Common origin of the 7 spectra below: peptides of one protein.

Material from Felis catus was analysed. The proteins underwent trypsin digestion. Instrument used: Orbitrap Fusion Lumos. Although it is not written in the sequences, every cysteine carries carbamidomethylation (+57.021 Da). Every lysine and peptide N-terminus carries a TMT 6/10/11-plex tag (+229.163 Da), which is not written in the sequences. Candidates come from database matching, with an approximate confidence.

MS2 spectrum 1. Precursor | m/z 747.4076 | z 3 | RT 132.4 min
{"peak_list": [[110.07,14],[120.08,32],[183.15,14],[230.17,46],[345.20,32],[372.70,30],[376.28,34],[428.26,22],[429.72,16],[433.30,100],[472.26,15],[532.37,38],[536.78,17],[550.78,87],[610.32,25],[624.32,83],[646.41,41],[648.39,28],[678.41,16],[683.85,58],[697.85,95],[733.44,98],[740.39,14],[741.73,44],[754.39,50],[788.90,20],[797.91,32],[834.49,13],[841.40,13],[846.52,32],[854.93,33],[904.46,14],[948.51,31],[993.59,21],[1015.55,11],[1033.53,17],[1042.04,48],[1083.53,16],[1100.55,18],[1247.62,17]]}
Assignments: y1+ at 376.28, y2+ at 433.30, y3+ at 532.37, y4+ at 646.41, y5+ at 733.44, y6+ at 846.52, y7+ at 993.59, y14++ at 948.51, b1+ at 345.20, b4++ at 372.70, b5++ at 429.72, b7+ at 1100.55, b7++ at 550.78, b8+ at 1247.62, b8++ at 624.32, b9++ at 697.85, b10++ at 754.39, b11++ at 797.91, b12++ at 854.93, b13++ at 904.46, b5-NH3+ at 841.40, b7-NH3+ at 1083.53, b11-H2O++ at 788.90, parent-NH3+++ at 741.73, immonium F at 120.08, intact tag at 230.17
Call: DQRDNLEFFLSNVGK
Confidence in the match: 0.99
Close rivals: none found

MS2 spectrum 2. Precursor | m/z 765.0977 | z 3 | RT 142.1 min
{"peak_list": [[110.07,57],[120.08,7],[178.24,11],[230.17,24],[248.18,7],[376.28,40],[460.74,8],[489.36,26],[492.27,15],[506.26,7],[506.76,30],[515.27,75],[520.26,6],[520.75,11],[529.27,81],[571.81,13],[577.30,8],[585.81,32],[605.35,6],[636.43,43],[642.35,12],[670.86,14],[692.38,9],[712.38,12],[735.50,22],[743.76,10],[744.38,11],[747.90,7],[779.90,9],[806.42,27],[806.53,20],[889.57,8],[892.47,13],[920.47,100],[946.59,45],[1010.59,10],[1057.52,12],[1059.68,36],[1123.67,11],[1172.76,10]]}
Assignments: y1+ at 376.28, y2+ at 489.36, y3+ at 636.43, y4+ at 735.50, y5+ at 806.53, y7+ at 1010.59, y8+ at 1123.67, b2+ at 492.27, b3+ at 605.35, b4+ at 692.38, b5+ at 806.42, b6+ at 920.47, b7+ at 1057.52, b7++ at 529.27, b8++ at 585.81, b9++ at 642.35, b10++ at 670.86, b11++ at 744.38, b12++ at 779.90, y6-CH4SO+ at 889.57, y7-CH4SO+ at 946.59, y8-CH4SO+ at 1059.68, y9-CH4SO+ at 1172.76, b7-H2O++ at 520.26, b7-NH3++ at 520.75, b8-NH3++ at 577.30, a6+ at 892.47, parent-CH4SO+++ at 743.76, immonium H at 110.07, immonium F at 120.08, intact tag at 230.17
Call: FDLSNNHLLGM[Oxidation]AVFLK
Confidence in the match: 0.99
Close rivals: none found

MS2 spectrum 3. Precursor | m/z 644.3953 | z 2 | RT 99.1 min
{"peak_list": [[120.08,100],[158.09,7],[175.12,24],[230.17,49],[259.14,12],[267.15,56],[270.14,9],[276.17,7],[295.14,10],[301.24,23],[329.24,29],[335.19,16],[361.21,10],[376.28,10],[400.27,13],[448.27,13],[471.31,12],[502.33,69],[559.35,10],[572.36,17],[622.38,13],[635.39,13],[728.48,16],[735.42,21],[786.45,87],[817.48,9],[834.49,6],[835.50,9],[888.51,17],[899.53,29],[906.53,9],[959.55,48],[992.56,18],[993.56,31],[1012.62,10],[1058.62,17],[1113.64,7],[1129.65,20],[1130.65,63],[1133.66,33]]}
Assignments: y1+ at 175.12, y2+ at 276.17, y4+ at 502.33, y7+ at 817.48, y8+ at 888.51, y9+ at 959.55, b1+ at 329.24, b2+ at 400.27, b3+ at 471.31, b4+ at 572.36, b6+ at 786.45, b7+ at 899.53, b8+ at 1012.62, y1-NH3+ at 158.09, y2-NH3+ at 259.14, a1+ at 301.24, parent-H2O++ at 635.39, intact tag at 230.17
Call: VAATVDLITR
Confidence in the match: 0.99
Close rivals: none found

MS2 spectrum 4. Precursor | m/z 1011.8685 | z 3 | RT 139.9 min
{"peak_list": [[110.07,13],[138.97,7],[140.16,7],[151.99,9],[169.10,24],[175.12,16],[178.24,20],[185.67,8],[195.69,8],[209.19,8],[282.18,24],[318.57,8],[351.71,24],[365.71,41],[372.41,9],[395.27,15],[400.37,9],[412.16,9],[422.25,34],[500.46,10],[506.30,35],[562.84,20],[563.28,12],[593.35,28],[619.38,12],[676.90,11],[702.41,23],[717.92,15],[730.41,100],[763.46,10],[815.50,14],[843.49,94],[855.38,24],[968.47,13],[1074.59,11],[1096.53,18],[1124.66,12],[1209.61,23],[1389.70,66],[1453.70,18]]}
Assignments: y1+ at 175.12, y5+ at 563.28, y7+ at 855.38, y8+ at 968.47, y9+ at 1096.53, y10+ at 1209.61, y12+ at 1453.70, b3+ at 593.35, b4+ at 730.41, b4++ at 365.71, b5+ at 843.49, b5++ at 422.25, b7++ at 506.30, b8+ at 1124.66, b8++ at 562.84, b9++ at 619.38, y12-CH4SO+ at 1389.70, b11-H2O++ at 717.92, a4+ at 702.41, a5+ at 815.50, internal-PA at 169.10, internal-IPA at 282.18, internal-IPAL at 395.27, immonium H at 110.07
Call: LYSHIPALLNTQPM[Oxidation]LQLEYTATDR
Confidence in the match: 0.99
Close rivals: none found

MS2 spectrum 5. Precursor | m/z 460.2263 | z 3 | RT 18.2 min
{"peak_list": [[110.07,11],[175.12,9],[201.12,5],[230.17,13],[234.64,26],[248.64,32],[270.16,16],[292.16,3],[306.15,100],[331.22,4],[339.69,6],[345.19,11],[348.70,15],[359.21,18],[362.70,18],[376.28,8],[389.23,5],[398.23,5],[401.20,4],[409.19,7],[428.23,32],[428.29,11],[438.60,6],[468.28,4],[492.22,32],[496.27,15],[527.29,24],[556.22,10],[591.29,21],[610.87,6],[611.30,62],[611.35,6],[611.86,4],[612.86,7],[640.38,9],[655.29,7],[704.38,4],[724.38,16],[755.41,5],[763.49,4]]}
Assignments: y1+ at 175.12, y3+ at 409.19, y4+ at 556.22, y5+ at 655.29, b1+ at 359.21, b2+ at 496.27, b2++ at 248.64, b3+ at 611.30, b3++ at 306.15, b4+ at 724.38, b4++ at 362.70, y3-CH4SO+ at 345.19, y4-CH4SO+ at 492.22, y5-CH4SO+ at 591.29, y6-CH4SO+ at 704.38, a1+ at 331.22, a2+ at 468.28, immonium H at 110.07, intact tag at 230.17
Call: EHDLVM[Oxidation]SM[Oxidation]R
Confidence in the match: 0.99
Close rivals: none found

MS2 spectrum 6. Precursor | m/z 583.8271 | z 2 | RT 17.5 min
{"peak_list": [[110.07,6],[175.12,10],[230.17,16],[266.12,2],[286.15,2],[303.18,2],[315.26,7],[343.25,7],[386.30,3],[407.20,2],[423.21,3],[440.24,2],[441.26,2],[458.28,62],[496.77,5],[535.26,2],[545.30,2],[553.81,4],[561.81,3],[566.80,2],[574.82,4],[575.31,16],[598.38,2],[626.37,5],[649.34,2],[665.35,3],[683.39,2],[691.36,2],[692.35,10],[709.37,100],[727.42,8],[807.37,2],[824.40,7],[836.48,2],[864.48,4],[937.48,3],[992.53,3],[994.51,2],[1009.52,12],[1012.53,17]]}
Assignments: y1+ at 175.12, y2+ at 303.18, y3+ at 440.24, y6+ at 709.37, y7+ at 824.40, b1+ at 343.25, b2+ at 458.28, b4+ at 626.37, b5+ at 727.42, b6+ at 864.48, b7++ at 496.77, y2-NH3+ at 286.15, y3-NH3+ at 423.21, y6-H2O+ at 691.36, y6-NH3+ at 692.35, y7-NH3+ at 807.37, a1+ at 315.26, a4+ at 598.38, a6+ at 836.48, parent-H2O++ at 574.82, parent-NH3++ at 575.31, internal-HQ at 266.12, internal-PATH at 407.20, internal-PATHQ at 535.26, immonium H at 110.07, intact tag at 230.17
Call: IDPATHQR
Confidence in the match: 0.99
Close rivals: none found

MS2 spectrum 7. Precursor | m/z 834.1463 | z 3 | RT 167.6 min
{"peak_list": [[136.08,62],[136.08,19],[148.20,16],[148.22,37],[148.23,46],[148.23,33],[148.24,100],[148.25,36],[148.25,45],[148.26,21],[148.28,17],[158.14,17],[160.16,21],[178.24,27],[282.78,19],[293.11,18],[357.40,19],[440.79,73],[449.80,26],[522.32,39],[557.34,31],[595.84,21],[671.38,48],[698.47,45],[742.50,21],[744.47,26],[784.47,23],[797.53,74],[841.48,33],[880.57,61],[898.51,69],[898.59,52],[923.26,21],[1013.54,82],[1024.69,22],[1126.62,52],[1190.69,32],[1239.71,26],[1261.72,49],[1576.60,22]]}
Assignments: y5+ at 557.34, y6+ at 671.38, y7+ at 784.47, y8+ at 841.48, y9+ at 898.51, y10+ at 1013.54, y11+ at 1126.62, y12+ at 1239.71, b4+ at 698.47, b5+ at 797.53, b6+ at 898.59, b8+ at 1190.69, b9+ at 1261.72, b6-H2O+ at 880.57, internal-YE at 293.11, immonium Y at 136.08
Call: LLLEVTYEAILDGGINPATLR
Confidence in the match: 0.99
Close rivals: none found

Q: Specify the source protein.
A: Fatty acid synthase (FASN, A0ABI7YDG3).